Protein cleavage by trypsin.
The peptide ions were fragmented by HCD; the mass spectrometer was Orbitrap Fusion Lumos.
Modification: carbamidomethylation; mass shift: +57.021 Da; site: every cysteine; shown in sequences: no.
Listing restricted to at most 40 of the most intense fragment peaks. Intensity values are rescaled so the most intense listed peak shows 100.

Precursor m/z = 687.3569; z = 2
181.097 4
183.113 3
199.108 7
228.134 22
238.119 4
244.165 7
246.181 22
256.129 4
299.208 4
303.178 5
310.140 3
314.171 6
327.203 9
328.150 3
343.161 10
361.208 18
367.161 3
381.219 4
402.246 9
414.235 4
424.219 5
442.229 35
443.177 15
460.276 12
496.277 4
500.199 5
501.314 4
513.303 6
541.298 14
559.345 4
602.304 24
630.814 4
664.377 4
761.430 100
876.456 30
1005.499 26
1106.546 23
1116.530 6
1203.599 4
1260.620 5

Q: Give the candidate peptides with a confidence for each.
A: LGPTEDPYVVQR
Confidence: 0.99

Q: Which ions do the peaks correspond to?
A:
  181.097 int. PT-H2O
  199.108 int. PT
  228.134 int. VQ
  238.119 int. GPT-H2O
  256.129 int. GPT
  303.178 y2+
  310.140 int. PTE-H2O
  327.203 int. VVQ
  328.150 int. PTE
  381.219 y6++
  402.246 y3+
  443.177 int. PTED
  501.314 y4+
  602.304 y10++
  630.814 y11++
  664.377 y5+
  761.430 y6+
  876.456 y7+
  1005.499 y8+
  1106.546 y9+
  1203.599 y10+
  1260.620 y11+

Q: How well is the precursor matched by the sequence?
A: Using the theoretical m/z of 687.3566, one obtains an error of +0.4 ppm.

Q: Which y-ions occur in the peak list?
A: y2, y3, y4, y5, y6, y7, y8, y9, y10 and y11.

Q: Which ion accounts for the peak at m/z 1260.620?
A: m/z: 1260.620 | Ion: y11+ | Description: the last 11 residues (GPTEDPYVVQR), charge 1+